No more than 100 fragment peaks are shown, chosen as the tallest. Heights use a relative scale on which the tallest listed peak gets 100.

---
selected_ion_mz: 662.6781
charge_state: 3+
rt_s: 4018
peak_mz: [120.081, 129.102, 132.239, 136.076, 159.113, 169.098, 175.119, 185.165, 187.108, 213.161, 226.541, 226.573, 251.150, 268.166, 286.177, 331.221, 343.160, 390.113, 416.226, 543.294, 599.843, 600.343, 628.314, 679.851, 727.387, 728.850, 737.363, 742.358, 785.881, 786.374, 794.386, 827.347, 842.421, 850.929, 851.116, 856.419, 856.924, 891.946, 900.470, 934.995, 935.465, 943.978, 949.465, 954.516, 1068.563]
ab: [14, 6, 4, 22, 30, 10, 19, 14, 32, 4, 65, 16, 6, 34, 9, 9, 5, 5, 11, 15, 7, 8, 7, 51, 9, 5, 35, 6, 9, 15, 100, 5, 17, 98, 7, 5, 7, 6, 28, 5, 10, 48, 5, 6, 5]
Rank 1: VSVLNDC(+57.02)LNNIVNAERR
Assignment confidence: almost certain, 99%
Theoretical neutral mass: 1985.0113 Da
Explained intensity: 76%
Bonds covered: 10 of 16
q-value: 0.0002
Measured neutral mass: 1985.012 Da
Stretches of unproven order: N9-E15
Assigned peaks:
m/z 159.113: a2
m/z 169.098: b2-H2O
m/z 175.119: y1
m/z 185.165: internal VL-CO
m/z 187.108: b2
m/z 213.161: internal VL
m/z 268.166: b3-H2O
m/z 286.177: b3
m/z 331.221: y2
m/z 343.160: internal LND
m/z 543.294: y9^2
m/z 599.843: y10^2
m/z 600.343: y10^2 iso1
m/z 628.314: y5-NH3
m/z 679.851: y11^2
m/z 727.387: y6-NH3
m/z 728.850: y12-NH3^2
m/z 737.363: y12^2
m/z 785.881: y13-NH3^2
m/z 794.386: y13^2
m/z 842.421: y14-NH3^2
m/z 850.929: y14^2
m/z 891.946: y15-NH3^2
m/z 900.470: y15^2
m/z 935.465: y16-NH3^2
m/z 943.978: y16^2
m/z 954.516: y8-NH3
m/z 1068.563: y9-NH3

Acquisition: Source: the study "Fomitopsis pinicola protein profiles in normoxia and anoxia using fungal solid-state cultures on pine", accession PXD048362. Sample origin: Fomitopsis pinicola. The proteins had been digested by trypsin. The instrument used was Orbitrap Exploris 480.